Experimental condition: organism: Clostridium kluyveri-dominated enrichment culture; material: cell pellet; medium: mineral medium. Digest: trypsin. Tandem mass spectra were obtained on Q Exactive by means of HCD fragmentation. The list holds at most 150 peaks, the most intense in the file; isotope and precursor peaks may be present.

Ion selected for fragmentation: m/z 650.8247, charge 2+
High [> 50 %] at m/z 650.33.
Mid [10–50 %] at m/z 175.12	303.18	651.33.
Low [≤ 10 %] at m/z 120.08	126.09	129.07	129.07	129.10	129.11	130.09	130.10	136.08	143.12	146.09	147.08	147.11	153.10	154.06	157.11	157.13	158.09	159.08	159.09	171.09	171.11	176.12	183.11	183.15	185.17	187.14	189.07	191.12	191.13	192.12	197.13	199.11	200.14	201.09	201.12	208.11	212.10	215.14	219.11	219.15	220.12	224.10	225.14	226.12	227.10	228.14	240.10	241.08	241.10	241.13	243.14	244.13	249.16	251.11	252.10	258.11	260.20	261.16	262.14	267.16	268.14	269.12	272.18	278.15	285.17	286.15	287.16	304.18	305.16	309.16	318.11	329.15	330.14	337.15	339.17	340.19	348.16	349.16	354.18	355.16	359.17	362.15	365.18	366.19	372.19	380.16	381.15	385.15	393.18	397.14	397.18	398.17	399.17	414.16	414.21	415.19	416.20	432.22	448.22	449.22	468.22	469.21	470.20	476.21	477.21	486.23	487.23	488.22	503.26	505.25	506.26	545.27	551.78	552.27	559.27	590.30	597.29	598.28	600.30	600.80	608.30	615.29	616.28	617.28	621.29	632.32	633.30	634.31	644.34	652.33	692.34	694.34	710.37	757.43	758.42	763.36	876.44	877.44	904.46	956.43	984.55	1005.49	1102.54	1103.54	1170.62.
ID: TPPELAADIMDK
Estimated probability: 90%
Mods: none
Elemental formula: C56H93N13O20S
Precursor error: -2.5 ppm
Backbone bonds with an ion: 11 of 11
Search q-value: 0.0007
Matched peaks:
y1-H2O: 129.10
y1-NH3: 130.09
y1: 147.11
a2: 171.11
b2: 199.11
y2-H2O: 244.13
y2: 262.14
b3-H2O: 278.15
y3: 393.18
y9++: 503.26
y4: 506.26
y10++: 551.78
y11++: 600.30
y11++ iso1: 600.80
y5: 621.29
y6: 692.34
y7: 763.36
y8: 876.44
y8 iso1: 877.44
y9: 1005.49
y10: 1102.54
y10 iso1: 1103.54